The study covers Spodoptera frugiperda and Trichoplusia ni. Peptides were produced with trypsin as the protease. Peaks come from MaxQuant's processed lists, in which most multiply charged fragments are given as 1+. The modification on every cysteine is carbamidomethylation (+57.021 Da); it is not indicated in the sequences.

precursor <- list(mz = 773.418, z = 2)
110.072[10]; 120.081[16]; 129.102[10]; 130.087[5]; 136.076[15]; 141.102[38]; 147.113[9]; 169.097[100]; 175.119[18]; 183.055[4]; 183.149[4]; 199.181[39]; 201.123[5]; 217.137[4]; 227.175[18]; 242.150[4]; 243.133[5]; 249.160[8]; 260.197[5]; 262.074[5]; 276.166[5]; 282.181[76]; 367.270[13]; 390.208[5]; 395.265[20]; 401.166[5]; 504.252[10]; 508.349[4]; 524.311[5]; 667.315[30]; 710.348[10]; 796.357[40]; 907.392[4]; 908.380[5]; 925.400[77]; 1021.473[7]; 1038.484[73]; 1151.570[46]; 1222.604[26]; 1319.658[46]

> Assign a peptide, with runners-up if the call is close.
1) LLPALLEEYNNTR | confident

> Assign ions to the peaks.
136.076 [imm Y] | 141.102 [internal-PA-CO] | 169.097 [internal-PA] | 175.119 [y1] | 199.181 [a2] | 227.175 [b2] | 243.133 [internal-LE] | 276.166 [y2] | 282.181 [internal-LPA] | 367.270 [a4] | 390.208 [y3] | 395.265 [b4] | 504.252 [y4] | 508.349 [b5] | 524.311 [internal-PALLE] | 667.315 [y5] | 796.357 [y6] | 907.392 [y7-H2O] | 908.380 [y7-NH3] | 925.400 [y7] | 1038.484 [y8] | 1151.570 [y9] | 1222.604 [y10] | 1319.658 [y11]

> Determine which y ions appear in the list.
y1, y2, y3, y4, y5, y6, y7, y8, y9, y10 and y11.

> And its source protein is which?
Elongator complex protein 1 (SFRICE_005014, A0A2H1VLT3, Spodoptera frugiperda), residues 1556 to 1568 (other genes whose proteins hold it: 1).

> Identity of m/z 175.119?
m/z 175.119 is due to y1, that is, the last residue (R), charge 1+.